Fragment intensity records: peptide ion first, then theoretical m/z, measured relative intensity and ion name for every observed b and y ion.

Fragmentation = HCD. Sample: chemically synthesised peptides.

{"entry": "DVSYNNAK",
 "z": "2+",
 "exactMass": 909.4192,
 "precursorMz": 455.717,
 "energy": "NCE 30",
 "peaks": [[696.331,999,"y6"],[609.299,159,"y5"],[446.236,189,"y4"],[332.193,75,"y3"],[302.135,15,"b3"],[218.150,53,"y2"],[215.103,201,"b2"],[147.113,133,"y1"]]}

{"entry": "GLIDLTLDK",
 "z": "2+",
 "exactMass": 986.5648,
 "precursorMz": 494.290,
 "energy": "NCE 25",
 "peaks": [[817.467,999,"y7"],[704.383,986,"y6"],[613.356,13,"b6"],[589.356,218,"y5"],[476.271,144,"y4"],[465.779,19,"y8++"],[409.237,485,"y7++"],[399.224,69,"b4"],[375.224,50,"y3"],[284.197,111,"b3"],[262.140,54,"y2"],[171.113,383,"b2"],[147.113,45,"y1"]]}

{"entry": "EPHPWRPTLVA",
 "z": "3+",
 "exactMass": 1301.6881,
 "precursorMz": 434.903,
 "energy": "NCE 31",
 "peaks": [[1114.579,182,"b9"],[1001.495,212,"b8"],[607.327,53,"b10++"],[557.793,640,"b9++"],[501.251,425,"b8++"],[421.748,443,"y7++"],[364.162,999,"b3"],[227.103,146,"b2"],[189.123,717,"y2"]]}

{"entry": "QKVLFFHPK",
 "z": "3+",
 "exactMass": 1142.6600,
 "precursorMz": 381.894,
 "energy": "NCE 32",
 "peaks": [[887.514,8,"y7"],[788.445,82,"y6"],[675.361,263,"y5"],[528.293,248,"y4"],[469.313,16,"b4"],[394.726,10,"y6++"],[382.229,38,"b6++"],[381.224,232,"y3"],[356.229,71,"b3"],[264.650,29,"y4++"],[257.161,13,"b2"],[244.166,999,"y2"],[191.116,48,"y3++"],[147.113,212,"y1"]]}

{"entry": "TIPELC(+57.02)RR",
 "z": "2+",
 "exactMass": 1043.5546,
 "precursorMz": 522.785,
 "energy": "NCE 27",
 "peaks": [[870.450,36,"b7"],[830.430,182,"y6"],[733.377,8,"y5"],[604.335,15,"y4"],[491.251,11,"y3"],[472.261,24,"y7++"],[441.234,90,"b4"],[415.719,999,"y6++"],[331.220,10,"y2"],[302.671,71,"y4++"],[215.139,75,"b2"],[175.119,49,"y1"]]}

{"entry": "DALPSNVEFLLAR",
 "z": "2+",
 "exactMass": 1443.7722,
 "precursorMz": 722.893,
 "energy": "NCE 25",
 "peaks": [[1270.668,1,"b12"],[1258.715,3,"y11"],[1199.631,2,"b11"],[1145.631,375,"y10"],[1086.547,3,"b10"],[1048.579,38,"y9"],[973.463,2,"b9"],[961.547,32,"y8"],[847.504,27,"y7"],[826.394,1,"b8"],[748.435,73,"y6"],[697.352,12,"b7"],[629.861,118,"y11++"],[619.393,28,"y5"],[598.283,3,"b6"],[573.319,999,"y10++"],[524.793,1,"y9++"],[484.240,1,"b5"],[481.277,1,"y8++"],[472.324,14,"y4"],[397.208,6,"b4"],[359.240,20,"y3"],[300.155,91,"b3"],[246.156,21,"y2"],[187.071,125,"b2"],[175.119,8,"y1"]]}

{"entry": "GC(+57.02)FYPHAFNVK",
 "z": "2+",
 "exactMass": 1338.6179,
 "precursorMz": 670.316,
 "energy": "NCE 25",
 "peaks": [[1193.520,79,"b10"],[1122.573,147,"y9"],[1094.451,47,"b9"],[980.408,22,"b8"],[975.505,191,"y8"],[833.340,38,"b7"],[812.441,999,"y7"],[762.303,28,"b6"],[715.389,77,"y6"],[641.805,51,"y10++"],[625.244,22,"b5"],[597.263,17,"b10++"],[578.330,94,"y5"],[561.790,141,"y9++"],[547.729,12,"b9++"],[528.191,90,"b4"],[507.293,70,"y4"],[488.256,90,"y8++"],[406.724,140,"y7++"],[365.128,503,"b3"],[360.224,40,"y3"],[358.198,43,"y6++"],[246.181,36,"y2"],[218.059,316,"b2"],[147.113,91,"y1"]]}

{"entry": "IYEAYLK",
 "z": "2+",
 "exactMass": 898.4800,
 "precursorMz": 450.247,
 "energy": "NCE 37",
 "peaks": [[786.403,404,"y6"],[640.298,27,"b5"],[623.340,484,"y5"],[494.297,508,"y4"],[477.234,118,"b4"],[423.260,515,"y3"],[406.197,75,"b3"],[277.155,267,"b2"],[260.197,999,"y2"],[147.113,698,"y1"]]}

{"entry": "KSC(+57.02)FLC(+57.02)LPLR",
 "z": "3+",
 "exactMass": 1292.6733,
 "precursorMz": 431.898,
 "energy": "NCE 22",
 "peaks": [[909.432,30,"b7"],[796.348,254,"b6"],[771.455,7,"y6"],[658.370,245,"y5"],[636.317,253,"b5"],[523.233,227,"b4"],[498.340,256,"y4"],[459.765,2,"y7++"],[455.220,7,"b7++"],[398.678,95,"b6++"],[385.256,999,"y3"],[376.165,29,"b3"],[329.689,39,"y5++"],[318.662,63,"b5++"],[288.203,28,"y2"],[262.120,6,"b4++"],[249.674,27,"y4++"],[216.134,4,"b2"],[193.132,113,"y3++"],[175.119,46,"y1"]]}